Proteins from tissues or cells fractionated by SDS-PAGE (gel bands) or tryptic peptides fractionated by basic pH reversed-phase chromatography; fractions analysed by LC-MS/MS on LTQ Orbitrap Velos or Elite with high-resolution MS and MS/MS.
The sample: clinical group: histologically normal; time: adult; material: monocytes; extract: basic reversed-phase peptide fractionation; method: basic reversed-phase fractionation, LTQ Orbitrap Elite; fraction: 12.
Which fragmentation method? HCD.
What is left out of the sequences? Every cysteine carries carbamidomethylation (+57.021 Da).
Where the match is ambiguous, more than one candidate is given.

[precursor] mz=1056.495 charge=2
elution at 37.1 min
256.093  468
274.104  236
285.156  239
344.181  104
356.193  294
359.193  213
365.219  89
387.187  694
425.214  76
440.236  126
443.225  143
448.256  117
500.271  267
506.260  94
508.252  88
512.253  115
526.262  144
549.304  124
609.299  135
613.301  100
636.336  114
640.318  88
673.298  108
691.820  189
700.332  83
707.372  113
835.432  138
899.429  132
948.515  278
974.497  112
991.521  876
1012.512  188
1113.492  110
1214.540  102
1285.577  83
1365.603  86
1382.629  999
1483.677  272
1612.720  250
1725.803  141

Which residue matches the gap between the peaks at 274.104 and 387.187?
A residue mass of 113.084, that of leucine or isoleucine (L/I), matches the observed gap of 113.083.

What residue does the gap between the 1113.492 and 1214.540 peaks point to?
Spacing 101.048 -> threonine (T), residue mass 101.048.

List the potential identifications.
  (+43.01)-TEILETPATSEQEAEHQR - 0.99

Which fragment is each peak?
[(1382.629, "y12+"), (387.187, "b3+"), (256.093, "b2-H2O+"), (1483.677, "y13+"), (500.271, "b4+"), (1612.720, "y14+"), (274.104, "b2+"), (359.193, "a3+"), (691.820, "y12++"), (1725.803, "y15+"), (440.236, "y3+"), (1113.492, "y9+"), (344.181, "internal LET"), (1214.540, "y10+"), (640.318, "y5+"), (1365.603, "y12-NH3+"), (1285.577, "y11+")]

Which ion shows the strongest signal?
The ion y12+ gives the peak at m/z 1382.629; it corresponds to the last 12 residues (PATSEQEAEHQR), charge 1+.